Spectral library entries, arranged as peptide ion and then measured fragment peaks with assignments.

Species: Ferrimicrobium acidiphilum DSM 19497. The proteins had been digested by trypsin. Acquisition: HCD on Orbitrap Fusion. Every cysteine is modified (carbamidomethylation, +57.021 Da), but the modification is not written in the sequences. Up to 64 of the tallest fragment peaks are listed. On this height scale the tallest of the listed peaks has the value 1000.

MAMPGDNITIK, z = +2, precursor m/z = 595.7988
129.103|11 "y_1-H2O"
130.068|16
130.086|11 "y_1-NH3"
147.113|21 "y_1"
173.091|12
173.405|20
175.090|119 "a_2"
199.182|15
203.085|370 "b_2"
230.015|11
289.104|31
300.140|11 "int AMP"
334.125|70 "b_3"
357.072|11
361.245|20 "y_3"
429.240|411 "y_8²⁺"
480.202|10
494.760|171 "y_9²⁺"
497.236|37 "int PGDNI"
580.268|11
588.371|22 "y_5"
598.285|19 "int PGDNIT"
617.281|13
693.353|22
703.398|13 "y_6"
711.369|35
729.365|13
733.398|13
760.421|91 "y_7"
829.443|12
839.463|18 "y_8-H2O"
857.471|1000 "y_8"
858.665|13
961.513|14
962.517|22
988.511|95 "y_9"
1059.551|68 "y_10"
1126.047|16
1184.072|12
Probability: 99%

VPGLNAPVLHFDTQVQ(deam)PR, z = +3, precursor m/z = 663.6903
169.132|59 "a_2"
173.408|110
175.118|41 "y_1"
215.102|53
268.164|43
272.170|54 "y_2"
450.262|57
499.792|51 "b_10²⁺"
500.291|56 "y_4"
510.909|41
545.337|48
546.352|53
564.283|48
564.774|74 "y_9²⁺"
565.283|73
592.332|56
592.670|105
621.826|46 "b_12-H2O²⁺"
624.994|55
630.670|729 "y_17³⁺"
631.004|1000 "y_17³⁺ iso1"
658.361|51
718.889|60
719.385|244 "y_12²⁺"
729.396|59 "y_6"
737.341|40
745.440|48
747.911|39
754.908|98 "y_13²⁺"
782.922|42
783.431|55
807.455|55
811.922|303 "y_14²⁺"
834.413|44
844.425|161 "y_7"
861.523|72 "b_9"
868.972|69
878.461|44
896.974|298 "y_16²⁺"
897.477|387 "y_16²⁺ iso1"
945.503|125 "y_17²⁺"
990.504|73
991.497|196 "y_8"
999.503|100
1112.597|46
1127.565|88
1941.765|47
Probability: 85%
Not ruled out: VPGLNAPVLHFDTQ(deam)VQPR 10%